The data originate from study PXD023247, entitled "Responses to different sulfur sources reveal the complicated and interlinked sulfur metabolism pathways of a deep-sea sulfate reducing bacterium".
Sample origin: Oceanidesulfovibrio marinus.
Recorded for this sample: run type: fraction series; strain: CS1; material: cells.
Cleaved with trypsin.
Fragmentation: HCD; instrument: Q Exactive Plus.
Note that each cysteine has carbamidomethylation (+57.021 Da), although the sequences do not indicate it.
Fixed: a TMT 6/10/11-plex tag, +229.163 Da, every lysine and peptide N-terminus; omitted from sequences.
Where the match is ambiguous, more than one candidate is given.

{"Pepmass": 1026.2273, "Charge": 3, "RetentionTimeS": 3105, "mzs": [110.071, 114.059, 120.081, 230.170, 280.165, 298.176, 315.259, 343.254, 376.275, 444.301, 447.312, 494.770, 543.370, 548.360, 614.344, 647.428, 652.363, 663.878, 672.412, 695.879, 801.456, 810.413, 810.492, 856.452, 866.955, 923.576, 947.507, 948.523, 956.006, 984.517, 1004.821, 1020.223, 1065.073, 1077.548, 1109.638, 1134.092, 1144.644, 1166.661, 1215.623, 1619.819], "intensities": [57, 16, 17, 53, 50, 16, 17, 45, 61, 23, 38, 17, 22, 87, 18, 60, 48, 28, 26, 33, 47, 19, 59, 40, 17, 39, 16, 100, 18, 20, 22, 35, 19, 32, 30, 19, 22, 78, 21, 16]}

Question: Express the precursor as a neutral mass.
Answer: It comes to 3075.660 Da, via (m/z − 1.00728) × 3.

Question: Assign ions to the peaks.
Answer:
H immonium	110.071
F immonium	120.081
intact tag	230.170
int. PVT-H2O	280.165
int. PVT	298.176
a1	315.259
b1	343.254
y1	376.275
b2	444.301
y2	447.312
b3	543.370
y3	548.360
y4	647.428
y10++	652.363
b4	672.412
y11++	695.879
b5	801.456
y13++	810.413
y5	810.492
y14++	866.955
y6	923.576
b6	948.523
b15++	956.006
b16++	984.517
parent-H2O+++	1020.223
y18++	1065.073
b18++	1077.548
y8	1109.638
b19++	1134.092
b8	1144.644
y9	1166.661
b20++	1215.623
y13	1619.819

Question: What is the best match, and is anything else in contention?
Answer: {"LTVEEFPVTVINDSHGGELYVTAK": 0.99}

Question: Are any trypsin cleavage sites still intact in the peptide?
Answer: Count: 0.